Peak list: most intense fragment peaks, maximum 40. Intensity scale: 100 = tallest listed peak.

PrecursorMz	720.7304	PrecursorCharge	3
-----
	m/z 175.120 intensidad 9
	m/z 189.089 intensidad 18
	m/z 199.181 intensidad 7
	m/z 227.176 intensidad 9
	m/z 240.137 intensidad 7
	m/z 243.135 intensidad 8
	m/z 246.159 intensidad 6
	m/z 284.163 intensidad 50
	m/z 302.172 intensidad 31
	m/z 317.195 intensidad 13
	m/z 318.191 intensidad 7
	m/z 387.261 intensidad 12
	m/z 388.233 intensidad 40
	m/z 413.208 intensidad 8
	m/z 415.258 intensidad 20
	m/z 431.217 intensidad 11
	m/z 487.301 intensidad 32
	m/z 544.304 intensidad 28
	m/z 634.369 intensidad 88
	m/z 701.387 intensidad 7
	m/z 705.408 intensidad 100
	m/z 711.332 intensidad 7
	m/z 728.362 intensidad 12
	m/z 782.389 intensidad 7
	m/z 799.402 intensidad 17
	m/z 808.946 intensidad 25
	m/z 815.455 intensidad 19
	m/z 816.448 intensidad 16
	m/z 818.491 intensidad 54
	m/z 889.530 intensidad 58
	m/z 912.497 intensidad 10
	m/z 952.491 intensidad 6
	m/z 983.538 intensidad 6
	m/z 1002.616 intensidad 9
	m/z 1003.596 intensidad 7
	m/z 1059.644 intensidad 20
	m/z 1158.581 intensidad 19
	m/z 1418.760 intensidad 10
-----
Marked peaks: 175.120 (y1), 189.089 (b2), 199.181 (internal-LI-CO), 227.176 (internal-LI), 243.135 (internal-IE), 246.159 (y2), 284.163 (b3-H2O), 302.172 (b3), 317.195 (y3), 387.261 (a4), 388.233 (y4), 415.258 (b4), 487.301 (y5), 544.304 (b5), 634.369 (y6), 701.387 (y15-NH3(2+)), 705.408 (y7), 808.946 (y17(2+)), 818.491 (y8), 889.530 (y9), 1002.616 (y10), 1059.644 (y11), 1158.581 (b12)
Top hit: STLIEPTSGNTGIALAFVAAAR
Match probability: 99%
Modified residues: none
Calculated monoisotopic mass: 2159.1586 Da
Share of listed intensity explained: 81%
Bond coverage: 15 of 21
Protein's organism: Methylocapsa palsarum
Order not fixed by the main ion series: S1-T2, P6-T11

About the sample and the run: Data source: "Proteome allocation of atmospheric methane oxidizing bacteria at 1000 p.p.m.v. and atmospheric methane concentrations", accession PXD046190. The study's record names Methylocystis rosea SV97 and Methylocapsa palsarum. The sample: strain: MG08; material: cells from filter culture. Digested with trypsin. Spectra were acquired by HCD fragmentation; the instrument was Orbitrap Exploris 480.